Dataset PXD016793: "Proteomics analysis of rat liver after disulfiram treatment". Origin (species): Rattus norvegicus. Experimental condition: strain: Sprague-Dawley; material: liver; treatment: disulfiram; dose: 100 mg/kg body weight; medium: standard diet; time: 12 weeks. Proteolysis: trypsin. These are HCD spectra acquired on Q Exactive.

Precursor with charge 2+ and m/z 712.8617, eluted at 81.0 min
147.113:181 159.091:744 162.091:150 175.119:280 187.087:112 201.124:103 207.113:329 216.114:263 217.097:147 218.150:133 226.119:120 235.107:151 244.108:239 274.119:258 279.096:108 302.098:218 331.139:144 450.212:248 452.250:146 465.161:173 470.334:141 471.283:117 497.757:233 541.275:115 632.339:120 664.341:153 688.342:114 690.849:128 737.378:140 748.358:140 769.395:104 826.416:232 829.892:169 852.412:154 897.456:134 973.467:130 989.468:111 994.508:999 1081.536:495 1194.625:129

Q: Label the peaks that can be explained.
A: 147.113 = y1+ +K, 218.150 = y2+ +A, 452.250 = y4+ +FS, 737.378 = y7+ +GLD, 852.412 = y8+ +N(+0.98), 989.468 = y9+ +H, 664.341 = y12++ +PQL, 688.342 = b6+, 973.467 = b9+ +GLD, 201.124 = y2-NH3+

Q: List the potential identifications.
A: PPQLHN(+0.98)GLDFSAK
Est. probability: 0.99

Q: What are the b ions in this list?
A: b6 and b9.

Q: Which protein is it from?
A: Phosphoenolpyruvate carboxykinase, cytosolic [GTP] (Pck1, P07379), residues 2 to 14.

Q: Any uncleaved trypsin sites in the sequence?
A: No missed sites.

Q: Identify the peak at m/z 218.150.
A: The ion y2+ accounts for m/z 218.150: the last 2 residues (AK), charge 1+.